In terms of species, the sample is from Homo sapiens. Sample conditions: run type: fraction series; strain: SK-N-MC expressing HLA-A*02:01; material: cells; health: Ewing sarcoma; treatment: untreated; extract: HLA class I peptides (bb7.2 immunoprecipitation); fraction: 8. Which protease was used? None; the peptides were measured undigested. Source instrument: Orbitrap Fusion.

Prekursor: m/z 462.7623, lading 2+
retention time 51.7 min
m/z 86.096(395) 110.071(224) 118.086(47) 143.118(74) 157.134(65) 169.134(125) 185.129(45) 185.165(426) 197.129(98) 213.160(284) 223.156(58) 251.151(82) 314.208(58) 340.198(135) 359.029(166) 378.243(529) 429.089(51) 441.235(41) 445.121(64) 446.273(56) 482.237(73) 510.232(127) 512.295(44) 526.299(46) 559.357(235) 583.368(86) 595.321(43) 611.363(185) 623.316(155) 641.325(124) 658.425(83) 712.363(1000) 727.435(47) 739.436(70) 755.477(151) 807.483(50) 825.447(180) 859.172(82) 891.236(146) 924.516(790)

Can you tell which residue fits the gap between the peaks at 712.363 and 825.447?
They sit 113.084 apart, and that matches leucine or isoleucine (L/I) (residue mass 113.084).

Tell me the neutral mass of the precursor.
With 1.00728 as the proton mass, (m/z − 1.00728) × 2 = 923.510 Da.

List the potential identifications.
- VLADSVHLA [firm, 98%]

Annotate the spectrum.
  86.096 immonium L/I
  110.071 immonium H
  185.129 y2-H2O
  185.165 a2
  213.160 b2
  223.156 HL-CO internal
  251.151 HL internal
  340.198 y3
  526.299 y5
  623.316 y6-H2O
  641.325 y6
  712.363 y7
  825.447 y8
  924.516 p